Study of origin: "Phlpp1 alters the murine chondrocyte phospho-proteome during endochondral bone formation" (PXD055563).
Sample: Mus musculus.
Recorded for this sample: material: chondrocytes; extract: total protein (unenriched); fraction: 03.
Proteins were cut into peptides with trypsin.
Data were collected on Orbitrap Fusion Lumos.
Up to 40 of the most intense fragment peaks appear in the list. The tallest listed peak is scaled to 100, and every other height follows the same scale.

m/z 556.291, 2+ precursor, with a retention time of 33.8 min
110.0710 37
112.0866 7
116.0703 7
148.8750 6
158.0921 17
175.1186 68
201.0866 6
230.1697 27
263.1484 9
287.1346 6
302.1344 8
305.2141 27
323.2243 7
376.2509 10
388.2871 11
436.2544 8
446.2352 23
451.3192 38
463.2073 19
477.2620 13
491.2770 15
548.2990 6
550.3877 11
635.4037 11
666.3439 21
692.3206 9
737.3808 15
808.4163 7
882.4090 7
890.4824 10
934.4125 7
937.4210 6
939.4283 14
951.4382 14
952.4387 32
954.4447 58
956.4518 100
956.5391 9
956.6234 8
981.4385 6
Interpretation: (tmtpro)-MTEAAER
Est. probability: 0.99
Modifications: a TMTpro tag on the N-terminus
Monoisotopic mass: 1110.5664 Da
Cleavages seen: 5 of 6
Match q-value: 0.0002
Residues whose order the peaks leave open: T2-E3
Fragment ions:
  175.1186 y1
  305.2141 cleaved tag
  446.2352 y4
  666.3439 b3
  158.0921 y1-NH3
  737.3808 b4
  436.2544 b1
  302.1344 TEA internal
  112.0866 imm(R-NH3)
  808.4163 b5
  287.1346 y2-NH3